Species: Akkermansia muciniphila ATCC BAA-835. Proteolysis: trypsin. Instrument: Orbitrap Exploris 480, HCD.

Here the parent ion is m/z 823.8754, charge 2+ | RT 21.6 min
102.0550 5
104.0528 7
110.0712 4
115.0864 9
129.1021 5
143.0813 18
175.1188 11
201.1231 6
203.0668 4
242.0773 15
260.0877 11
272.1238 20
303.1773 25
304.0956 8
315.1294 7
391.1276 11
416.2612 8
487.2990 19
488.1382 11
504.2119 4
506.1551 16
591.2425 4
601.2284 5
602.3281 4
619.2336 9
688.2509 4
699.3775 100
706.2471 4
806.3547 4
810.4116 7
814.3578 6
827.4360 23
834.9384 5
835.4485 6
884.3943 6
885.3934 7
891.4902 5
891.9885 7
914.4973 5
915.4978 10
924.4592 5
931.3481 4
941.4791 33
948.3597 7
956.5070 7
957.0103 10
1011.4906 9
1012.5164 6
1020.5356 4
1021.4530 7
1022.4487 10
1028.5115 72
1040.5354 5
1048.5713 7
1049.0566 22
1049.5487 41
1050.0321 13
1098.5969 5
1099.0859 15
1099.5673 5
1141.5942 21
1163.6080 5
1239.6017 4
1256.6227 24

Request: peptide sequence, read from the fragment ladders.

Precursor m/z 823.8754, charge 2+, neutral mass 1645.736 Da.

Start at 19.018 (water plus a proton) and follow the y series from the C-terminus:
y1 175.1188: +156.1010 = R
y2 303.1773: +128.0585 = Q
y3 416.2612: +113.0839 = L/I
y4 487.2990: +71.0378 = A
y5 602.3281: +115.0291 = D
y6 699.3775: +97.0494 = P
y7 827.4360: +128.0585 = Q
y8 941.4791: +114.0431 = N
y9 1028.5115: +87.0324 = S
y10 1141.5942: +113.0827 = L/I
y11 1256.6227: +115.0285 = D
MH+ minus the last y ion: 390.12 = a stretch that the mass alone does not identify

b ladder, starting at 1.007 for a proton, read from the N-terminus:
b2 203.0668: +202.0595 = maybe A + M, or C + V, or D + S; order not shown
b3 260.0877: +57.0209 = G
b4 391.1276: +131.0399 = M
b5 506.1551: +115.0275 = D
b6 619.2336: +113.0785 = L/I

The steps fix [202.0595 Da]GMDLSNQPDALQR, where a mass stands for residues that they leave open. Each L may be isoleucine.

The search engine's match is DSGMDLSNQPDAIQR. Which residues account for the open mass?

- DS: calculated 202.059, observed 202.0595
Total: 1645.737 Da calculated, 1645.736 Da from the precursor.

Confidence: very strong, 99%
Marked peaks: 104.0528 Imm-M, 175.1188 y1, 201.1231 internal LS, 203.0668 b2, 242.0773 b3-H2O, 260.0877 b3, 303.1773 y2, 304.0956 internal GMD, 391.1276 b4, 416.2612 y3, 487.2990 y4, 506.1551 b5, 591.2425 a6, 601.2284 b6-H2O, 602.3281 y5, 619.2336 b6, 699.3775 y6, 810.4116 y7-NH3, 827.4360 y7, 924.4592 y8-NH3, 931.3481 b9-NH3, 941.4791 y8, 1011.4906 y9-NH3, 1028.5115 y9, 1141.5942 y10, 1239.6017 y11-NH3, 1256.6227 y11